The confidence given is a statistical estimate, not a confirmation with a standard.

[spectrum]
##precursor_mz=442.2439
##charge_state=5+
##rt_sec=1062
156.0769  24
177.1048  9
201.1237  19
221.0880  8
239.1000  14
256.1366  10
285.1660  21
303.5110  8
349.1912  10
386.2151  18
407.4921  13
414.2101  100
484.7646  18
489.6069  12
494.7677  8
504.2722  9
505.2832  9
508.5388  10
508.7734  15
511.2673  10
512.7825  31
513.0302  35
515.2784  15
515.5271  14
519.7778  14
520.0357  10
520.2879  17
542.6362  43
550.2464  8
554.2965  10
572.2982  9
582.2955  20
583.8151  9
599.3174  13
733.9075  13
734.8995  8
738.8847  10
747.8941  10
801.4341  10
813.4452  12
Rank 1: RQEPAPKDREAKVERPSTL
Chance of being right: 90%
Other contenders: none in contention
Modified residues: none
Molecular formula: C93H159N31O31
Monoisotopic mass: 2206.1818 Da
Error: +0.6 ppm
Intensity explained: 37%
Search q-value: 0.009
From protein: Uncharacterized protein C1orf198 (C1orf198, Q9H425)
Residues: 230-248
Species: Homo sapiens
Annotated peaks: [(256.1366, "b4++"), (285.1660, "b2"), (386.2151, "a3"), (414.2101, "b3"), (511.2673, "b4"), (542.6362, "y14+++"), (582.2955, "b5"), (801.4341, "y7"), (813.4452, "y14++")]

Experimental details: The sample is from Homo sapiens. Healthy donors gave serum before a meal and 3, 5, 7 and 9 h after a meal to follow how microbiota-derived (non-human) peptides in the bloodstream change over time after food intake. Serum peptidomes were searched against a combined human and human-microbiota protein database. Conditions of this sample: material: blood serum; clinical group: healthy; extract: endogenous peptides (below 10 kDa ultrafiltrate, C18 desalted). Digestion enzyme: none used. The spectra were recorded on Q Exactive HF.